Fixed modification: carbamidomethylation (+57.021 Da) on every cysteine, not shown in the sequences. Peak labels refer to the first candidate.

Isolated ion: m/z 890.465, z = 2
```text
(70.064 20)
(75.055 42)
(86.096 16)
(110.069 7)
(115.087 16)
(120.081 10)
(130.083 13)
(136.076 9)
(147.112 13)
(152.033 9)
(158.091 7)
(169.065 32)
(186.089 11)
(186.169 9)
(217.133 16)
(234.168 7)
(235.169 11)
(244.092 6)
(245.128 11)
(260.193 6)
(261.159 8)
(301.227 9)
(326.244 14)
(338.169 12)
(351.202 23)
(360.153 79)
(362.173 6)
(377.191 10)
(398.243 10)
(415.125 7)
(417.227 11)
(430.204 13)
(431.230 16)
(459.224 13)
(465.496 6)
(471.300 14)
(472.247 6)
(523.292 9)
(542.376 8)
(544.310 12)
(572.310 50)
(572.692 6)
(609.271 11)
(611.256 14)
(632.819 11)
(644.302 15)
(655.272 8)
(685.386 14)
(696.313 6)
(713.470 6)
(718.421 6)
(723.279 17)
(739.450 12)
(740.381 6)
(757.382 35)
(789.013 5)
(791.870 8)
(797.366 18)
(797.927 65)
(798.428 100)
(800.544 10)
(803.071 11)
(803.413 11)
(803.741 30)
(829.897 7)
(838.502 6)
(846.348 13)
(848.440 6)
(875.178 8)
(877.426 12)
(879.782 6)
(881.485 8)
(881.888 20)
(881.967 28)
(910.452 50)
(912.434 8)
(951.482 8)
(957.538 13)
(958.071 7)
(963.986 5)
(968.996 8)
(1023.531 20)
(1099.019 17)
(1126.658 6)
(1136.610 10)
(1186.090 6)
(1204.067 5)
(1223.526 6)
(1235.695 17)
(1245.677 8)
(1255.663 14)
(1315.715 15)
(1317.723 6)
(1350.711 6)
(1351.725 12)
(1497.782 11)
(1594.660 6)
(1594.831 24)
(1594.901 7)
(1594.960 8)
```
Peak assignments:
* 147.112 = y1
* 351.202 = y3
* 696.313 = y6
* 797.366 = y7
* 910.452 = y8
* 1023.531 = y9
* 1136.610 = y10
* 1235.695 = y11
* 1350.711 = y12
* 1497.782 = y13
* 1594.831 = y14
* 797.927 = y14^2
* 186.089 = b2
* 430.204 = b4
* 644.302 = b6
* 757.382 = b7
* 740.381 = y13-18^2
* 158.091 = a2
* 326.244 = int(VLI)
* 360.153 = int(PFD)
* 362.173 = int(FDV)
* 459.224 = int(PFDV)
* 572.310 = int(PFDVL)
* 685.386 = int(PFDVLI)
* 70.064 = Imm-P
* 86.096 = Imm-L/I
* 120.081 = Imm-F
* 798.428 = y14^2 iso1
Best match: GQPFDVLIITTEDGFK
Confidence: 99%
Calculated mass: 1778.9091 Da
Matched intensity: 46%
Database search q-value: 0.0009
Observed mass: 1778.915 Da
Order taken from the database: G1-Q2, T11-D13, G14-F15

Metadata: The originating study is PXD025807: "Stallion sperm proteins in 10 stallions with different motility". Origin (species): Equus caballus. Recorded for this sample: material: spermatozoa; method: reversed-phase UHPLC, positive ESI, Q-TOF, auto MS/MS, label-free. Protein digestion was performed with trypsin. Precursors were fragmented using CID.